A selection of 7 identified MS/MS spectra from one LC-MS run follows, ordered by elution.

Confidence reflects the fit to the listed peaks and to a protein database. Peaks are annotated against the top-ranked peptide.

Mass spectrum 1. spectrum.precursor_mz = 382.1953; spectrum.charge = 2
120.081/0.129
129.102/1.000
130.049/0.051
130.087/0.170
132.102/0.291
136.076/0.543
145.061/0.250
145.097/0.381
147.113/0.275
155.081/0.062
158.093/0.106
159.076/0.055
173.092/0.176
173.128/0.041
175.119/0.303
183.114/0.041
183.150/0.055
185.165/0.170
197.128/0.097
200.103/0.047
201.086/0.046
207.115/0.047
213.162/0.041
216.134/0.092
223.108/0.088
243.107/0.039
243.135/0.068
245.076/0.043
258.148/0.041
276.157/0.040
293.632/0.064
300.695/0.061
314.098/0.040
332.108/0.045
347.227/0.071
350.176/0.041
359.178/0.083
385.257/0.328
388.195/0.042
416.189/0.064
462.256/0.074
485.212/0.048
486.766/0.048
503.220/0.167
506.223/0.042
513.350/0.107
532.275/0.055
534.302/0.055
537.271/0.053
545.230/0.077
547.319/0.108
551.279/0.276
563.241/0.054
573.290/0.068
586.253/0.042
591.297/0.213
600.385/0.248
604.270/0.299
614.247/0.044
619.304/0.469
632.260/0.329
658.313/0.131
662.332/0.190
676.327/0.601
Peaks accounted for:
147.113	y1
347.227	y3
462.256	y4
591.297	y5
662.332	y6
173.092	b2
129.102	y1-H2O
130.087	y1-NH3
573.290	y5-H2O
155.081	b2-H2O
145.097	a2
Best candidate: TAEDSLK
Confidence: 0.98
Other contenders: none
Bonds covered: 5 of 6
Neutral mass: 762.376 Da
Stretches of unproven order: S5-L6

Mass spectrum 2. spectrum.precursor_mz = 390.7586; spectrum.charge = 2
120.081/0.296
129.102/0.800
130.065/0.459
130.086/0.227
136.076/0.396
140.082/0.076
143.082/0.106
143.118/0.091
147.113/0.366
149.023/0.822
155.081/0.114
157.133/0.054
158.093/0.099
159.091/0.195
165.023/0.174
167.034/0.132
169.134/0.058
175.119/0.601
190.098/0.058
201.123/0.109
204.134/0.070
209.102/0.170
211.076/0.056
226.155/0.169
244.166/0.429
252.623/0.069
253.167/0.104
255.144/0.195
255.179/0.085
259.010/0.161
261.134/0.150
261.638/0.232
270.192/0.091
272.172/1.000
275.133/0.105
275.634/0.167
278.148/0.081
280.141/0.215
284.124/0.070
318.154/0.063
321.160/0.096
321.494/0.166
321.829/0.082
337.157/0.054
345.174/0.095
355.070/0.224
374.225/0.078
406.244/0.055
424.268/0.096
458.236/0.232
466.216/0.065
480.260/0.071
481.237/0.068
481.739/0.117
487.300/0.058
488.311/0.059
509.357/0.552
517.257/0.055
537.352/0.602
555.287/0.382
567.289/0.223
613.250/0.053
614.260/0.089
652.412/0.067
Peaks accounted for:
147.113	y1
244.166	y2
270.192	b2
424.268	b4
537.352	b5
129.102	y1-H2O
130.086	y1-NH3
226.155	y2-H2O
253.167	b2-NH3
509.357	a5
Best candidate: LRPGLPK
Confidence: 0.90
Other contenders: none
Bonds covered: 4 of 6
Neutral mass: 779.503 Da
Stretches of unproven order: L1-R2, P3-G4

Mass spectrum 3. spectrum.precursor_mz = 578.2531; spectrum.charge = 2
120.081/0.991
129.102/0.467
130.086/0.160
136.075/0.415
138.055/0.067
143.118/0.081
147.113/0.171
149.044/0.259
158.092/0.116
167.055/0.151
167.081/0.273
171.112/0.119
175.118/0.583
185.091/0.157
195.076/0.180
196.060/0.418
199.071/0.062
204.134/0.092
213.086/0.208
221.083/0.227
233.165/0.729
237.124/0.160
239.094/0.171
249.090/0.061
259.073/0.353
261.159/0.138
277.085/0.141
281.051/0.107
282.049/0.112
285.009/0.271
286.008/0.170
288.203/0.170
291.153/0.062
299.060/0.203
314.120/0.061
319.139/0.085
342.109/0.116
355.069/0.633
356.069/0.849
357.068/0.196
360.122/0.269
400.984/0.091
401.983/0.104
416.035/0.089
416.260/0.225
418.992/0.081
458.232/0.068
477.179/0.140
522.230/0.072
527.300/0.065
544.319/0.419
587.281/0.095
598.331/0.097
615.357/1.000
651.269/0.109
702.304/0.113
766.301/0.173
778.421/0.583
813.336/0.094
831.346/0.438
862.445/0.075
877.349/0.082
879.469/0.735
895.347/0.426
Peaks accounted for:
175.118	y1
522.230	y4
651.269	y5
766.301	y6
895.347	y7
261.159	b2
158.092	y1-NH3
458.232	y4-CH4SO
587.281	y5-CH4SO
702.304	y6-CH4SO
831.346	y7-CH4SO
233.165	a2
120.081	immonium F
Best candidate: FIEDEAM[+15.9949]ER
Confidence: 0.99
Other contenders: none
Bonds covered: 5 of 8
Neutral mass: 1154.492 Da
Stretches of unproven order: F1-I2, A6-E8
Probable co-eluting peptide: EM[+15.9949]TYAQQLR, 2+, precursor 578.28. Ions: b2 277.085, y2 288.203, y3 416.260, y4 544.319, y5 615.357, y6 778.421, y7 879.469

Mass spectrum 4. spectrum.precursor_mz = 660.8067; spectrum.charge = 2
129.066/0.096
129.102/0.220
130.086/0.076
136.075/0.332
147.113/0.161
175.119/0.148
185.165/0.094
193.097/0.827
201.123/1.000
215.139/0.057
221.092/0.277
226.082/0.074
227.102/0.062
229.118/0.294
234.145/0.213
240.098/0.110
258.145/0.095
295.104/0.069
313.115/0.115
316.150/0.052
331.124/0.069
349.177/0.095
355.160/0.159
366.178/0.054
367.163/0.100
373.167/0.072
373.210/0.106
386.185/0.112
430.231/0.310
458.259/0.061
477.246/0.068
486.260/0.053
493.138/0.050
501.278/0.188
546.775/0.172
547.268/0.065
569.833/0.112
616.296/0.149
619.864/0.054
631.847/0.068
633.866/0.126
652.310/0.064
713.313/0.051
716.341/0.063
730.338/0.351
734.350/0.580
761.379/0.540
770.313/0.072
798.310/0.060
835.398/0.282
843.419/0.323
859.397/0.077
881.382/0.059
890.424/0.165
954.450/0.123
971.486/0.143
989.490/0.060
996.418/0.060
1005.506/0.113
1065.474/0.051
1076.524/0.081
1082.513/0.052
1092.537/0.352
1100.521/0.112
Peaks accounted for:
147.113	y1
373.210	y3
430.231	y4
616.296	y6
730.338	y7
843.419	y8
971.486	y9
1100.521	y10
221.092	b2
129.102	y1-H2O
130.086	y1-NH3
258.145	y2-H2O
713.313	y7-NH3
954.450	y9-NH3
477.246	y9-H2O++
1082.513	y10-H2O
193.097	a2
355.160	AGPE internal
136.075	immonium Y
Best candidate: GYEQLNDAGPEK
Confidence: 0.99
Other contenders: none
Bonds covered: 8 of 11
Neutral mass: 1319.599 Da
Stretches of unproven order: G1-Y2, D7-A8, P10-E11

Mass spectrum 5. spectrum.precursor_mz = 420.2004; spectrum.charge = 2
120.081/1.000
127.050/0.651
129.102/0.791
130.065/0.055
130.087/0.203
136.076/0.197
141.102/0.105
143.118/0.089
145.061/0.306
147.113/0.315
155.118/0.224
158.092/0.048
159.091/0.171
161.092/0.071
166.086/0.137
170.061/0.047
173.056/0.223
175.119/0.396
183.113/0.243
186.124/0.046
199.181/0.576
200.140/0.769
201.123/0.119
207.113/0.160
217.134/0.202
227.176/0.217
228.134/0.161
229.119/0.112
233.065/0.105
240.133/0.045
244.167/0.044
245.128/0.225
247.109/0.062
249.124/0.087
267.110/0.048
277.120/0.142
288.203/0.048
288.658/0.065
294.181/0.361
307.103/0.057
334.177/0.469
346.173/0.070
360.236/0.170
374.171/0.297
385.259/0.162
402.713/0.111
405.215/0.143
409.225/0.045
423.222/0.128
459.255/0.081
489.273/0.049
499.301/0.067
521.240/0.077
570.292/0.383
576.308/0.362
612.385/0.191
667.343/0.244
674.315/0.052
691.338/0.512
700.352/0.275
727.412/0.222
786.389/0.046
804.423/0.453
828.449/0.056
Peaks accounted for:
147.113	y1
294.181	y2
423.222	y3
570.292	y4
667.343	y5
334.177	y5++
173.056	b2
129.102	y1-H2O
130.087	y1-NH3
405.215	y3-H2O
145.061	a2
374.171	PFE internal
521.240	PFEF internal
120.081	immonium F
Best candidate: GDPFEFK
Confidence: 0.98
Other contenders: none
Bonds covered: 5 of 6
Neutral mass: 838.386 Da
Stretches of unproven order: G1-D2
Probable co-eluting peptide: NILLLDSEGKR, 3+, precursor 419.91. Ions: y1 175.119, b2 228.134, y3 360.236, y5 576.308, y6 691.338, y7 804.423

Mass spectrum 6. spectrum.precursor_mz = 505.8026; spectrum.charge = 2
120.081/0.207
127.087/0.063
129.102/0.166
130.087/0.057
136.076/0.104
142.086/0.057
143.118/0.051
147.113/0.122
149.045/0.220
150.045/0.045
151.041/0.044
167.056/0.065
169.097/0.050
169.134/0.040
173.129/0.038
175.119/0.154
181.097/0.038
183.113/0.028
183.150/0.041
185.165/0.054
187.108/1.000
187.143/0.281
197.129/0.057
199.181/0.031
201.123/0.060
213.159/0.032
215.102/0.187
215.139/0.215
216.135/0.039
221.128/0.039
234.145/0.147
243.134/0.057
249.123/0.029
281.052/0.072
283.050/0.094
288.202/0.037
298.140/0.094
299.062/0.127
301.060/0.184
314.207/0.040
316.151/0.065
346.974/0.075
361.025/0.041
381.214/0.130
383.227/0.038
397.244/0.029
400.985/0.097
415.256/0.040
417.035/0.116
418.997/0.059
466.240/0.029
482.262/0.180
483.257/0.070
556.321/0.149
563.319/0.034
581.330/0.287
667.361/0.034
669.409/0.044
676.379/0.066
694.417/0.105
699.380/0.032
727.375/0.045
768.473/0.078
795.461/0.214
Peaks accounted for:
175.119	y1
288.202	y2
556.321	y5
669.409	y6
768.473	y7
243.134	b2
215.139	a2
314.207	a3
Best candidate: EIVLPNGIR
Confidence: 0.90
Other contenders: none
Bonds covered: 5 of 8
Neutral mass: 1009.591 Da
Stretches of unproven order: E1-I2, P5-G7
Probable co-eluting peptide: DVTIVTFSK, 2+, precursor 505.28. Ions: y1 147.113, b2 215.102, y2 234.145, b3 316.151, y3 381.214, y4 482.262, y5 581.330, y6 694.417, y7 795.461

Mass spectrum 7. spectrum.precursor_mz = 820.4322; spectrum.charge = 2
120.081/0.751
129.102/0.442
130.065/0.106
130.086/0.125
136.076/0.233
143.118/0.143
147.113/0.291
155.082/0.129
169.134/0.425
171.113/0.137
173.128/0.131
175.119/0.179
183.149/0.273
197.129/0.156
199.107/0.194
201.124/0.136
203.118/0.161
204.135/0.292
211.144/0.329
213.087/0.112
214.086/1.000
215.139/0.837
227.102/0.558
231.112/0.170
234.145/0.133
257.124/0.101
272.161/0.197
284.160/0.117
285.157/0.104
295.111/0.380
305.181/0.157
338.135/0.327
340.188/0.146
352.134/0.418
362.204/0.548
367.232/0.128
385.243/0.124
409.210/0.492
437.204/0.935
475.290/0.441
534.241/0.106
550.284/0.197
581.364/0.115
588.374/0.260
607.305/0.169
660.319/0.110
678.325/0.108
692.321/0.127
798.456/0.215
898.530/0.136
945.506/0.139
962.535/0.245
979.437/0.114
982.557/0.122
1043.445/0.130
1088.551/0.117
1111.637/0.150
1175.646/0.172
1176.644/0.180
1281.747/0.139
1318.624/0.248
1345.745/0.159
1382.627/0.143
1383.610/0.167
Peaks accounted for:
147.113	y1
204.135	y2
305.181	y3
362.204	y4
475.290	y5
588.374	y6
962.535	y9
1175.646	y11
1345.745	y13
295.111	b2
352.134	b3
678.325	b6
129.102	y1-H2O
130.086	y1-NH3
898.530	y9-CH4SO
945.506	y9-NH3
1281.747	y13-CH4SO
231.112	b2-CH4SO
660.319	b6-H2O
272.161	LGT internal
285.157	GLN internal
385.243	ILGT internal
120.081	immonium F
1176.644	y11 iso1
Best candidate: FM[+15.9949]GLNVQM[+15.9949]VILGTGK
Confidence: 0.99
Other contenders: none
Bonds covered: 10 of 14
Neutral mass: 1638.850 Da
Stretches of unproven order: F1-M2, N5-V6, Q7-V9

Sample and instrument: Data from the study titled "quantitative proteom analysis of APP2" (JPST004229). The origin of the sample is Arabidopsis thaliana. The study examines how Rubisco large subunit (RbcL) in Arabidopsis is processed at its N-terminus by chloroplast aminopeptidases (MetAP1C, AMPP2) and the acetyltransferase GNAT7. It asks how disrupting this pathway affects Rubisco assembly, stimulation and stability. This dataset is a quantitative proteome analysis related to AMPP2. Digestion protease: trypsin. The spectra come from Orbitrap Exploris 480, and fragmentation was by HCD.